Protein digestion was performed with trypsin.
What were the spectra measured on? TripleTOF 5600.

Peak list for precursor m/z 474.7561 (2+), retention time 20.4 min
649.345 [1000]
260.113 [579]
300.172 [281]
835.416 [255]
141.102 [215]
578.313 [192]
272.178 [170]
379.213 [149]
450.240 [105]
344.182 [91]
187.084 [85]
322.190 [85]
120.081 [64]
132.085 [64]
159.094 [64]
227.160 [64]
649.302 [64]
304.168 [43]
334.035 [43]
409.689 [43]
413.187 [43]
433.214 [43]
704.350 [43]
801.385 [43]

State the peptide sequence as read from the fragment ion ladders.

The precursor at m/z 474.7561, charge 2+, has a neutral mass of 947.498 Da.

y series (read from the C-terminus; start 19.018, water plus a proton):
y2 322.190: +303.172 = maybe F + R; order not shown
y3 379.213: +57.023 = G
y4 450.240: +71.027 = A
y5 578.313: +128.073 = Q
y6 649.345: +71.032 = A
y7 835.416: +186.071 = W
Gap from the last y ion to MH+: 113.09 = L/I

Putting the steps together: LWAQAG[303.172]. This is not a full sequence. Leu and Ile weigh the same, so both are written L.

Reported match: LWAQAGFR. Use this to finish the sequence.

303.172 = FR (calculated 303.170)
The whole peptide comes to 947.498 Da, against 947.498 measured.

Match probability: 99%
Fragment annotation:
y6	649.345
b2	300.172
y7	835.416
y5	578.313
a2	272.178
y3	379.213
y4	450.240
y2	322.190
imm(F)	120.081
imm(W)	159.094
y4-17	433.214